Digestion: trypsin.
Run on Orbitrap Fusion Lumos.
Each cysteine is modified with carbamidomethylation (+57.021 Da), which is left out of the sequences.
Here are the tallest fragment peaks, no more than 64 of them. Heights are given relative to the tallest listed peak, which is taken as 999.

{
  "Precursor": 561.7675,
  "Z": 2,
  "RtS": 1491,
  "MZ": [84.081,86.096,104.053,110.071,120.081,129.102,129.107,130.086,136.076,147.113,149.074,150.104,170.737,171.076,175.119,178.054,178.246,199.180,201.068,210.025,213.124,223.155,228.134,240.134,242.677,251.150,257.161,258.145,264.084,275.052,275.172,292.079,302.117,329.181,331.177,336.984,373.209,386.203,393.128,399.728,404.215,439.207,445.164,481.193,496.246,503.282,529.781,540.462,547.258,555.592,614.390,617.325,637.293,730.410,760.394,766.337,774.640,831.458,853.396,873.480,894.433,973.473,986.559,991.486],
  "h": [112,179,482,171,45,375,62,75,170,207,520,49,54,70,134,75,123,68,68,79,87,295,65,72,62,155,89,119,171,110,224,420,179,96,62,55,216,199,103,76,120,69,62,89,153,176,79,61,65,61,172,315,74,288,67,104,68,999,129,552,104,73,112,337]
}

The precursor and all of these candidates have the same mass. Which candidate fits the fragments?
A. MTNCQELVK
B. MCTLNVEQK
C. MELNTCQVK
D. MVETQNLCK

B (MCTLNVEQK). The b and y ion matches total 3 for A, 11 for B, 3 for C and 3 for D.

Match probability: 99%
Interpreted peaks: y1 = 147.113, y2 = 275.172, y3 = 404.215, y4 = 503.282, y5 = 617.325, y6 = 730.410, y7 = 831.458, y8 = 991.486, y8^2 = 496.246, b2 = 292.079, b3 = 393.128, y1-H2O = 129.102, y1-NH3 = 130.086, y2-H2O = 257.161, y2-NH3 = 258.145, y3-H2O = 386.203, y8-H2O = 973.473, a2 = 264.084, internal LN = 228.134, internal TLN = 329.181, immonium K-NH3 = 84.081, immonium L/I = 86.096, immonium M = 104.053